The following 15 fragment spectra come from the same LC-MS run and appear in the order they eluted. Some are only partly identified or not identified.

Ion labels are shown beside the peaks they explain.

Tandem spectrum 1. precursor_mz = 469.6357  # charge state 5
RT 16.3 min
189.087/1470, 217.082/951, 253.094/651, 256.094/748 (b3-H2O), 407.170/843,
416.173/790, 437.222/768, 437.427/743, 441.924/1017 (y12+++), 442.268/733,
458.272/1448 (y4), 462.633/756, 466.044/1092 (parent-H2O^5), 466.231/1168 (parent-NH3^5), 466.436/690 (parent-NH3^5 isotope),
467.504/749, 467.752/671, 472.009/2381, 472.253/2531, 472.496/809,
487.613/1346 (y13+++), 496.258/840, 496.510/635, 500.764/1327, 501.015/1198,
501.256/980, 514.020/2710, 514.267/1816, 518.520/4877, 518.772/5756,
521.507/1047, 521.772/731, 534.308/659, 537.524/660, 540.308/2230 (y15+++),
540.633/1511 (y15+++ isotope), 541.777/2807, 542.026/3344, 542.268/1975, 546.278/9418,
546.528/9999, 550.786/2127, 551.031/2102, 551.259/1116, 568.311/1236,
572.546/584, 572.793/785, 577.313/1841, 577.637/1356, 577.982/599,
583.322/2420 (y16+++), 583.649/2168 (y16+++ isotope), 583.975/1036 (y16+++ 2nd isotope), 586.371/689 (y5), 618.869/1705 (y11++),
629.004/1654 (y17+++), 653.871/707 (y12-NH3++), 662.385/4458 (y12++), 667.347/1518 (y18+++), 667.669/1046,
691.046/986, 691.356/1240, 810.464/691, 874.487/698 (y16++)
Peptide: GSEADHEGTHSTKRGHAKSRPV
Assignment confidence: strong
Elemental formula: C95H154N36O34; Share of listed intensity explained: 26%; Protein's organism: Homo sapiens

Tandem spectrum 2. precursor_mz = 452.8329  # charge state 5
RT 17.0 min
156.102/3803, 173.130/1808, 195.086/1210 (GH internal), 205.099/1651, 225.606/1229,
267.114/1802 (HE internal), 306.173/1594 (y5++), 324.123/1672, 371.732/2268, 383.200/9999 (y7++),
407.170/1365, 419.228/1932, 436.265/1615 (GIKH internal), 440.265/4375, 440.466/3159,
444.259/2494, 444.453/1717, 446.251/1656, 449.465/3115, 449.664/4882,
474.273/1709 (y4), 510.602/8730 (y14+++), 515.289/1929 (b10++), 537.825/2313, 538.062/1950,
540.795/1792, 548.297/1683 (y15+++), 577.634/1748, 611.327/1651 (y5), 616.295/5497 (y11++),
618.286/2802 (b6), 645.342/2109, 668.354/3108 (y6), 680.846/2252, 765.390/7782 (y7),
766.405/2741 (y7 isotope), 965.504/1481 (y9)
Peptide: TDKGESLGIKHEEAPGHRPTT
Assignment confidence: strong
Elemental formula: C95H154N30O34; Share of listed intensity explained: 53%; Protein's organism: Homo sapiens

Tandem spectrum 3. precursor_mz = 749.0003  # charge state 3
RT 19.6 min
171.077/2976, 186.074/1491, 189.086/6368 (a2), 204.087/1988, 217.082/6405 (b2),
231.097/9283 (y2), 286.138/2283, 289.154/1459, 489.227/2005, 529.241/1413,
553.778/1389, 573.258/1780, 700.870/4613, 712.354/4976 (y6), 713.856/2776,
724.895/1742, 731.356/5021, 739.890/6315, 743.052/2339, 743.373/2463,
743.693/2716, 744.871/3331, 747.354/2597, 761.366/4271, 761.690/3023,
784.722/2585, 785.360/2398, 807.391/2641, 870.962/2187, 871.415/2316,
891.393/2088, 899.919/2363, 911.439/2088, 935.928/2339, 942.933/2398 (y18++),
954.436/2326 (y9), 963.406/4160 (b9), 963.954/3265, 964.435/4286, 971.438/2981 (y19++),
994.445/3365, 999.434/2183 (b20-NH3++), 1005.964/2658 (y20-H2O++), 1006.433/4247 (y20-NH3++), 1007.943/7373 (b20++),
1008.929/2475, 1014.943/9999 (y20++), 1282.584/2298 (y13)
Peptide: SESGSFRPDSPGSGNARPNNPD
Assignment confidence: strong
Elemental formula: C90H137N31O37; Share of listed intensity explained: 42%; Protein's organism: Homo sapiens

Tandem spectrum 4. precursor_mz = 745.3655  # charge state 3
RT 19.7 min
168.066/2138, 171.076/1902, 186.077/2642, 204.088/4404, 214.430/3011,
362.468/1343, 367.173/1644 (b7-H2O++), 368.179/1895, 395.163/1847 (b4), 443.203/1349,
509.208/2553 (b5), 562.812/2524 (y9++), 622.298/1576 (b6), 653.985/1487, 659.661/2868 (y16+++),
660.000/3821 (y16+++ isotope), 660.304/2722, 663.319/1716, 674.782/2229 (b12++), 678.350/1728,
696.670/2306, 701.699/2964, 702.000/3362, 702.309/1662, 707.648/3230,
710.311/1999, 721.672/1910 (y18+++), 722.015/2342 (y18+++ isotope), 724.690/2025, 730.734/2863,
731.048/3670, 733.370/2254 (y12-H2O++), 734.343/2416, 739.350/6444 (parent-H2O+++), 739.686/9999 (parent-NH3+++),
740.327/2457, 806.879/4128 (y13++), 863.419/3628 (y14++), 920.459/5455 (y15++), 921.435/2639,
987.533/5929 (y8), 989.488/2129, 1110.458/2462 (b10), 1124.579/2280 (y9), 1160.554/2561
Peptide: AGEHNIEETEHTEQKRNVI
Assignment confidence: strong
Elemental formula: C92H148N30O35; Share of listed intensity explained: 51%; Protein's organism: Homo sapiens

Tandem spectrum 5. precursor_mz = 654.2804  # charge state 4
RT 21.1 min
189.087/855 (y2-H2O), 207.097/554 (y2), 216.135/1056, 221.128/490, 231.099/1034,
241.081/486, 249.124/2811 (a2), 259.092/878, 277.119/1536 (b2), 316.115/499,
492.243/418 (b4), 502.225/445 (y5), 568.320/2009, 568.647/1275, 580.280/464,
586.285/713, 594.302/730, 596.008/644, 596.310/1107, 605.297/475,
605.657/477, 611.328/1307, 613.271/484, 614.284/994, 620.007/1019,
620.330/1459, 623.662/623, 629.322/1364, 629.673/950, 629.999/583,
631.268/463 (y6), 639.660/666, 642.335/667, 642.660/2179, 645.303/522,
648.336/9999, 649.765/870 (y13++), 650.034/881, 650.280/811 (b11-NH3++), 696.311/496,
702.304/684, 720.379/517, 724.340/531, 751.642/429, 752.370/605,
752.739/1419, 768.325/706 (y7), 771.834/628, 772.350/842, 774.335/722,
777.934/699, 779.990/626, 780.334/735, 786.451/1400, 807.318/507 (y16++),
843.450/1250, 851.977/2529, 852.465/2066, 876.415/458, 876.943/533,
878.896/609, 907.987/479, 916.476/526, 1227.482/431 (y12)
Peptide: FESKSYKMADEAGSEADHEGTHST
Assignment confidence: strong
Elemental formula: C108H160N30O44S; Share of listed intensity explained: 16%; Protein's organism: Homo sapiens

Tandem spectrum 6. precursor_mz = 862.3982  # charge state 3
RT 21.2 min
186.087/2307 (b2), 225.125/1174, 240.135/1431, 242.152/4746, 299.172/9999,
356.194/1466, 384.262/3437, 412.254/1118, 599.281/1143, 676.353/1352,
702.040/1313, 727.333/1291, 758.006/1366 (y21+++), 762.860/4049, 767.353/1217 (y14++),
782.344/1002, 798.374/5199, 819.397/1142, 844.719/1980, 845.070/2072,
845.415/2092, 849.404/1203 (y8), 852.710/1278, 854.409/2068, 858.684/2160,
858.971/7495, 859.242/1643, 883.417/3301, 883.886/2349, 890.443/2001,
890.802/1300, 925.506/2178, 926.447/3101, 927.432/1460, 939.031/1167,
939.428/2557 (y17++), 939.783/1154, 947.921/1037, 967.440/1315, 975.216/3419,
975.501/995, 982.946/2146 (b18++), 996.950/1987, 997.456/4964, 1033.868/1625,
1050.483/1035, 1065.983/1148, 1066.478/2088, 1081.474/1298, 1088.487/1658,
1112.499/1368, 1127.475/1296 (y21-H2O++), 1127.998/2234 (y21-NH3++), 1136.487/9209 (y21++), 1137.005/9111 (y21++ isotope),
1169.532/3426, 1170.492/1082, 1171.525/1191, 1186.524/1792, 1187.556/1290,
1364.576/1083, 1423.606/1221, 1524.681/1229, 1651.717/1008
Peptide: GQKPPLSTENSHEDESPMKNVSSS
Assignment confidence: strong
Elemental formula: C105H169N31O43S; Share of listed intensity explained: 22%; Protein's organism: Homo sapiens

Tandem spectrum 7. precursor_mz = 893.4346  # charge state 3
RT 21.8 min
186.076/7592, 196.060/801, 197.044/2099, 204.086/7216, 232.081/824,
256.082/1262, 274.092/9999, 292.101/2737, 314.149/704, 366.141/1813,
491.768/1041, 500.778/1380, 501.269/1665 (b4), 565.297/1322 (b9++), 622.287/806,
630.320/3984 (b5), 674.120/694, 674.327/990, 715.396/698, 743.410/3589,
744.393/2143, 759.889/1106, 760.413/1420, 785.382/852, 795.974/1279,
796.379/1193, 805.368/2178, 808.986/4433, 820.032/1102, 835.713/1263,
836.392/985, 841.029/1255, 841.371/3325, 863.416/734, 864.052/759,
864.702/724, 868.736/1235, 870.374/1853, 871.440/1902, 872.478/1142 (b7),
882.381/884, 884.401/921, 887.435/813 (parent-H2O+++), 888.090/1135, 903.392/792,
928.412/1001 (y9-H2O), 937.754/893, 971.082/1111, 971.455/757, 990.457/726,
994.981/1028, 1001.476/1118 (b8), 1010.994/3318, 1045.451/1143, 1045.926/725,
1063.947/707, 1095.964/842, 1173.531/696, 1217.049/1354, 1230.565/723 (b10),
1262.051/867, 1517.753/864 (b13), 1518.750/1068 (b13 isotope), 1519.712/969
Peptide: KERSEEIEQTSLSSKNESAGPESR
Assignment confidence: strong
Elemental formula: C107H180N34O46; Share of listed intensity explained: 13%; Protein's organism: Homo sapiens

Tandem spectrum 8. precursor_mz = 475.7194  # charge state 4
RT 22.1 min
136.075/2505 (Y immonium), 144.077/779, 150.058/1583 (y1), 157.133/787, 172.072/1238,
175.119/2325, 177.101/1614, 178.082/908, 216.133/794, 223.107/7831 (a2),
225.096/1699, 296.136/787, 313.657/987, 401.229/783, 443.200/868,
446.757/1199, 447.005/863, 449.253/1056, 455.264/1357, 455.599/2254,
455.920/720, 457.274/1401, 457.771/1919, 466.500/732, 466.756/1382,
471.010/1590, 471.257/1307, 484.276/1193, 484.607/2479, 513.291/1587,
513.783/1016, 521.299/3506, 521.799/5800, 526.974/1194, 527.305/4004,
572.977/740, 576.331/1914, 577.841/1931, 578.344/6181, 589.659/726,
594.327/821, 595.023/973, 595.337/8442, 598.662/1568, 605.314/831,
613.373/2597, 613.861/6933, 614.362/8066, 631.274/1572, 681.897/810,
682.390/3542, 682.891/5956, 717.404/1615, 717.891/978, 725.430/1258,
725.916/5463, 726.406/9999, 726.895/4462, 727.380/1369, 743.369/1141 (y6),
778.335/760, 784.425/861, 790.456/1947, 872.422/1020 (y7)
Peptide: SYNRGDSTFESKSYKM
Assignment confidence: weak

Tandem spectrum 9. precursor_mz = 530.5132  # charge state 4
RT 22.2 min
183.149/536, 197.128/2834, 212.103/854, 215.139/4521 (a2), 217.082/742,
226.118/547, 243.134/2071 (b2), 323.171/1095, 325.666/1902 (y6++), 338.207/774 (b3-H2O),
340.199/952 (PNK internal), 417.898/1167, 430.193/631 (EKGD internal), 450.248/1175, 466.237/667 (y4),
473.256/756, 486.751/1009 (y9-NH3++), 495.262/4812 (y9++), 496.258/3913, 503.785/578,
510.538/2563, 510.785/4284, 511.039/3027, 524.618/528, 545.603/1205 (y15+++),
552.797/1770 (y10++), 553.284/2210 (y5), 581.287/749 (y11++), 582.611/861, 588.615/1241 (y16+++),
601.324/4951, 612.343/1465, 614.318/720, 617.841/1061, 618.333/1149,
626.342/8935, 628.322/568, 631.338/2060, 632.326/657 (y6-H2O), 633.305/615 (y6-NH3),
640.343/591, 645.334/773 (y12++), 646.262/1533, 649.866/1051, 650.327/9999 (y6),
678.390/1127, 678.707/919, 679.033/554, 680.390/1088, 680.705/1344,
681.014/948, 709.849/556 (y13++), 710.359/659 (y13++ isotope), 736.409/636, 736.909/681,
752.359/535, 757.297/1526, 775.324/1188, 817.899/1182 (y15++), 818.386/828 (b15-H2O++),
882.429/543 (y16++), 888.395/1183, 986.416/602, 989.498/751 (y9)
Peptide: EILESEEKGDPNKPSGFRS
Assignment confidence: very strong
Elemental formula: C90H143N25O34; Share of listed intensity explained: 40%; Protein's organism: Homo sapiens

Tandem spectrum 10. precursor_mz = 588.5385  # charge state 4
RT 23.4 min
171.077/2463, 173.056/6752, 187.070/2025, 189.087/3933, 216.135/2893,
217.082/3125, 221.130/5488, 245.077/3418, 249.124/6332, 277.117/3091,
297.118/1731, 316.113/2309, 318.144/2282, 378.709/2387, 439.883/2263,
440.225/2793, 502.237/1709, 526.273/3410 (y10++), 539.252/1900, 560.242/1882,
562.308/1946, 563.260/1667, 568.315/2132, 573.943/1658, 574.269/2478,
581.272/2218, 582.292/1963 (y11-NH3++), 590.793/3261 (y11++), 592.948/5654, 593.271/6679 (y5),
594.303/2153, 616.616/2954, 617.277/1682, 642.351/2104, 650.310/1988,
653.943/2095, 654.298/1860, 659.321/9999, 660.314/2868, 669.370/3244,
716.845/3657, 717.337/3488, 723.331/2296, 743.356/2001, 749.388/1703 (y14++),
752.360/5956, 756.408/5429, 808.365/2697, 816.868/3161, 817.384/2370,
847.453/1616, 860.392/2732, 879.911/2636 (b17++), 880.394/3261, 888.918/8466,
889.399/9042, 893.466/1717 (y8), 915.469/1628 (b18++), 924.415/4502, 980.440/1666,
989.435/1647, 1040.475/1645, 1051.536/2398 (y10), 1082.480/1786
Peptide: KEEGEPLALTCEASKATAQHTH
Assignment confidence: weak

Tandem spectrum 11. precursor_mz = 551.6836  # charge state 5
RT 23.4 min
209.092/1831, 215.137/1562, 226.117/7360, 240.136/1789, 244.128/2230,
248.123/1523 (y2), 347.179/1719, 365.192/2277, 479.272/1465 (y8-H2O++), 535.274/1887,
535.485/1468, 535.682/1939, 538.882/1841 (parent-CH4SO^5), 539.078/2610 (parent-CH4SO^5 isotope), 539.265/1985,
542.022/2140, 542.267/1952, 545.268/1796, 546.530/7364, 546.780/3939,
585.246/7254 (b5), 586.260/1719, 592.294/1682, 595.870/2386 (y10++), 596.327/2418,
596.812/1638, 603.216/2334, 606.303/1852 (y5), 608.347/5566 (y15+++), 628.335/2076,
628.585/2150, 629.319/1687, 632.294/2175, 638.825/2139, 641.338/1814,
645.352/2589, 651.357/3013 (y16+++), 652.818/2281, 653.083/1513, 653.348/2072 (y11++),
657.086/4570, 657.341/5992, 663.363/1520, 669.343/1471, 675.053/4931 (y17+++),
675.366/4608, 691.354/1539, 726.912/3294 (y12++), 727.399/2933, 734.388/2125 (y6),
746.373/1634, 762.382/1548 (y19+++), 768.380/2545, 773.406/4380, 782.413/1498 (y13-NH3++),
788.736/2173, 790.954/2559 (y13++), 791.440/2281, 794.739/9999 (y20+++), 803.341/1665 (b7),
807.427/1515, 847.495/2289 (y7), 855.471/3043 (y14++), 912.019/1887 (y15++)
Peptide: [Acetyl]-SDKPDM[Oxidation]AEIEKFDKSKLKKTETQ
Assignment confidence: very strong
Elemental formula: C118H196N30O43S; Share of listed intensity explained: 37%; Protein's organism: Homo sapiens

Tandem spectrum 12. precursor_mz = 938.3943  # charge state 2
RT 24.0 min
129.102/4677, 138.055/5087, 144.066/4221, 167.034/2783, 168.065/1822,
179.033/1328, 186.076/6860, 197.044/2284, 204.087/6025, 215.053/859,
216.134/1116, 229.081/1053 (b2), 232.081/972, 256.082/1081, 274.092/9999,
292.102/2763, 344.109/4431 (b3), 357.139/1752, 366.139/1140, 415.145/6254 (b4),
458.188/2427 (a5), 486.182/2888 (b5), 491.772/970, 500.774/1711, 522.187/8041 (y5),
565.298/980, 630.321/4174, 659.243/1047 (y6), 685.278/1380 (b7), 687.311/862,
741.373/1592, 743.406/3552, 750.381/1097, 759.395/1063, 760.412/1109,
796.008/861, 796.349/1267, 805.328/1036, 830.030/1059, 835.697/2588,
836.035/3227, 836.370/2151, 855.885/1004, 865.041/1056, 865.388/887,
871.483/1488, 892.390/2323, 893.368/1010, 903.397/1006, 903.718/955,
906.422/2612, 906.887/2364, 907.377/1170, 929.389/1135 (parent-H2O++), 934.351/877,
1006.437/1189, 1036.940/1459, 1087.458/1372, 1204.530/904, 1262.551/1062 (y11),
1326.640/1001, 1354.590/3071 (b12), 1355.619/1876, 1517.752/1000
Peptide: [Acetyl]-GEDAAQAEKFQHP[Oxidation]GSDM
Assignment confidence: moderate
Other possibilities: [Acetyl]-GEDAAQAEKFQHPGSDM[Oxidation] - very weak
These differ only in where the modification sits.
Protein's organism: Homo sapiens

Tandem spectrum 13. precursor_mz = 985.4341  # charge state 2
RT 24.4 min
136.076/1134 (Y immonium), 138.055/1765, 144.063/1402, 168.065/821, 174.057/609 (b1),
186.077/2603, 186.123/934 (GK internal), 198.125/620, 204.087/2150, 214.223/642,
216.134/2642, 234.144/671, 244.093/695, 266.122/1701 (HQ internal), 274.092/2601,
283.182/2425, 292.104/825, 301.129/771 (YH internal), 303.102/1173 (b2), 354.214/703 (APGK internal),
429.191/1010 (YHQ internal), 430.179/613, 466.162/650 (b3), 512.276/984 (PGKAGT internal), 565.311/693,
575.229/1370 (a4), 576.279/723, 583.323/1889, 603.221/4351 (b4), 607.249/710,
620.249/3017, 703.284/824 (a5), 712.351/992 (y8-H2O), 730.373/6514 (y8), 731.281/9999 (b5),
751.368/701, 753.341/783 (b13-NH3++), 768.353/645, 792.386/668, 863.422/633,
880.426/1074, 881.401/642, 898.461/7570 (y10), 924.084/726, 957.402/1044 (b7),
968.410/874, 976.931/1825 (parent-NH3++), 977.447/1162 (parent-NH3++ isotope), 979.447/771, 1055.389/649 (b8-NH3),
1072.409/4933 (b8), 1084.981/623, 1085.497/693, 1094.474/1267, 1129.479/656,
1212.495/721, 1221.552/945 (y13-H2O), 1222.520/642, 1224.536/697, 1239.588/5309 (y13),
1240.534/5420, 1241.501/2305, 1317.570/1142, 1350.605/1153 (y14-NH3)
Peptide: [Acetyl]-MEYHQPEDPAPGKAGTAE
Assignment confidence: very strong
Elemental formula: C84H124N22O31S; Share of listed intensity explained: 55%; Protein's organism: Homo sapiens

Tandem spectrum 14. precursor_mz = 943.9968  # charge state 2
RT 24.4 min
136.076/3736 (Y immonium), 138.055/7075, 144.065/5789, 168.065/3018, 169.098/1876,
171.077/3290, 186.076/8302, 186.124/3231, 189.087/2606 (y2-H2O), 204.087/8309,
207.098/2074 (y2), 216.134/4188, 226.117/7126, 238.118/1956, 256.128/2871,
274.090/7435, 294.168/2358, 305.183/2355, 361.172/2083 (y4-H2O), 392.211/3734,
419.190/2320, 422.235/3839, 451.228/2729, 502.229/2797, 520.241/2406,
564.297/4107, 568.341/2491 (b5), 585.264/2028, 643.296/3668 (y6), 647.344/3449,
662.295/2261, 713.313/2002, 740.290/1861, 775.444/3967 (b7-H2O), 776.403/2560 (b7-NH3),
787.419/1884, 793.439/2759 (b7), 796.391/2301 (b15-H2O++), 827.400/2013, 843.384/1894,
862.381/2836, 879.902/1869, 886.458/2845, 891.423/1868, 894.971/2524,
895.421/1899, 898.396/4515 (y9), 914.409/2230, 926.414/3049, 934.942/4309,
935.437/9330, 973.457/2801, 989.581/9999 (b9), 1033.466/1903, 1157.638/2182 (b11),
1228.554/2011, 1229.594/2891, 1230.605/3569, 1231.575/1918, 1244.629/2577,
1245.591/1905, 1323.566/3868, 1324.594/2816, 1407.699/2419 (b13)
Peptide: TLKPQPQPVPASYTTAST
Assignment confidence: strong
Elemental formula: C84H135N21O28; Share of listed intensity explained: 22%; Protein's organism: Homo sapiens

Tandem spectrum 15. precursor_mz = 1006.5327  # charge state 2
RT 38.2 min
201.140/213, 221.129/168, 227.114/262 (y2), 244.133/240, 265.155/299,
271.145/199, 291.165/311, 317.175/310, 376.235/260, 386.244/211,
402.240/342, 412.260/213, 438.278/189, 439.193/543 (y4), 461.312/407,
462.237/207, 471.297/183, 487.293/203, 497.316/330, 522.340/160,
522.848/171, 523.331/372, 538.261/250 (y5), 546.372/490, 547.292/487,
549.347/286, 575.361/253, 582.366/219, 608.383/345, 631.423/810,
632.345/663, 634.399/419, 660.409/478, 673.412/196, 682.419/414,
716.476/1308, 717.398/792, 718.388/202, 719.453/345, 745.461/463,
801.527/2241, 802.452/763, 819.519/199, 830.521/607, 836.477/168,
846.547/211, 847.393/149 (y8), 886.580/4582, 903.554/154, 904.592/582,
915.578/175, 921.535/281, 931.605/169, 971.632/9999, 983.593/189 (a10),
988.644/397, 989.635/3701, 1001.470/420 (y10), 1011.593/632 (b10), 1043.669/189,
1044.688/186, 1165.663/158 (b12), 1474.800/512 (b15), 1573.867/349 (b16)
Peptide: GVLSSRQLGLPGPPDVPDHA
Assignment confidence: strong
Elemental formula: C88H142N26O28; Share of listed intensity explained: 8%; Protein's organism: Homo sapiens

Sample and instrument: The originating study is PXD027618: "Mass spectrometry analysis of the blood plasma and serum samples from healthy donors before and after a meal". The sample originates from Homo sapiens. Conditions of this sample: material: blood serum; clinical group: healthy; extract: endogenous peptides (below 10 kDa ultrafiltrate, C18 desalted). The peptides were measured without protease digestion. Instrument = Q Exactive HF.